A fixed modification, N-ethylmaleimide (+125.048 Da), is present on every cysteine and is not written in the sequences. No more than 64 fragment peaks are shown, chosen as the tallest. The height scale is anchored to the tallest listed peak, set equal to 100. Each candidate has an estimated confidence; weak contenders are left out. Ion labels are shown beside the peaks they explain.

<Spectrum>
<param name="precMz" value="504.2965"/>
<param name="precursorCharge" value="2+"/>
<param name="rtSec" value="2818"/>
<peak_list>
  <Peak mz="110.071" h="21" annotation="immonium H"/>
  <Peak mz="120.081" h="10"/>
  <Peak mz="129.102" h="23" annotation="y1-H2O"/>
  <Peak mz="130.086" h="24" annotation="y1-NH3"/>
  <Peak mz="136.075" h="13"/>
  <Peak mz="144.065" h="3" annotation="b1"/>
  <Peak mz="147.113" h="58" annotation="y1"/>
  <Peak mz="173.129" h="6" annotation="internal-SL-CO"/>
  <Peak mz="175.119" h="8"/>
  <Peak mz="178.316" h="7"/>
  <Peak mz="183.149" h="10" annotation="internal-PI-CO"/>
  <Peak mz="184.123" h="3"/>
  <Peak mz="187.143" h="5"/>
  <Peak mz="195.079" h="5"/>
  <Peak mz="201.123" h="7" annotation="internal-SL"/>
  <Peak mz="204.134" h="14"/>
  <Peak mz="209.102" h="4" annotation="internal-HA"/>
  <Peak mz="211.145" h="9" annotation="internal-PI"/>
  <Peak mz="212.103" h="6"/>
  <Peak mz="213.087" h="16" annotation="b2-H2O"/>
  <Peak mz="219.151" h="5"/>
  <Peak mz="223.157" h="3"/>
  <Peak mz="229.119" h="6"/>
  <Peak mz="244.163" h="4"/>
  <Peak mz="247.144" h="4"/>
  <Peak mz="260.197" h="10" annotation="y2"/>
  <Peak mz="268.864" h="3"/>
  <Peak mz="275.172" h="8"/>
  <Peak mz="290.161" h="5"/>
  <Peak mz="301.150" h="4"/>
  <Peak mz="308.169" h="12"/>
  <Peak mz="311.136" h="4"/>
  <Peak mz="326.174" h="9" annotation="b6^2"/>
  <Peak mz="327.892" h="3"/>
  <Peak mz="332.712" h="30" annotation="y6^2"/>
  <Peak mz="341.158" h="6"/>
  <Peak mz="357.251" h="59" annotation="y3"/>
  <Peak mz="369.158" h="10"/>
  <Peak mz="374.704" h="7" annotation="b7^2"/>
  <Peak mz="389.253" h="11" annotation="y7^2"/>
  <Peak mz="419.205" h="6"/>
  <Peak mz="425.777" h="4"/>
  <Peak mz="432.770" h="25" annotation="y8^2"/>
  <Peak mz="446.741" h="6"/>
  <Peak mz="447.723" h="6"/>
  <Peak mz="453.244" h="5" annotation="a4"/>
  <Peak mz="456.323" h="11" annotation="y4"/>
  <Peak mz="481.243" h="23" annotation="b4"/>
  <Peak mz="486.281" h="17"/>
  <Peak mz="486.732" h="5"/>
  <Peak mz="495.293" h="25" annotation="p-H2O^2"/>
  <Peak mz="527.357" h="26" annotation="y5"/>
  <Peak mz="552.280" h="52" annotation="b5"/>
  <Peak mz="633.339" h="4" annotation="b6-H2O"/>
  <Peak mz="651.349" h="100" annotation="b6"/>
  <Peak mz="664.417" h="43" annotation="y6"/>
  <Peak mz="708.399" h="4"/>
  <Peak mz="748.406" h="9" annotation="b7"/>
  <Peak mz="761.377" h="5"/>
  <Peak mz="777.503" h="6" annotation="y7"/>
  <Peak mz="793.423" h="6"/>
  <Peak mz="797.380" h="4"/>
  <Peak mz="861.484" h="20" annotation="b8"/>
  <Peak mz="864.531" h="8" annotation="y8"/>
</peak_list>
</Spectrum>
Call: (+42.01)-TSLHAVPIK (secure)
Chemical formula: C46H78N12O13
Cleavages seen: 8 of 8
Protein match: Phospholipid/glycerol acyltransferase domain-containing protein (FGENESH: predicted gene_1.50, A0A0K3C3P0)
Species: Rhodotorula toruloides
Residues the ladder does not order: none

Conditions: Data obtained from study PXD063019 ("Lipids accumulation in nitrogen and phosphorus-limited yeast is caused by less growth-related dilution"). Organisms in this study: Yarrowia lipolytica and Rhodotorula toruloides. Sample conditions: strain: IFO0880; material: cells; method: label-free data-dependent acquisition, Orbitrap Fusion Lumos. Digest: trypsin. Dissociation method: HCD.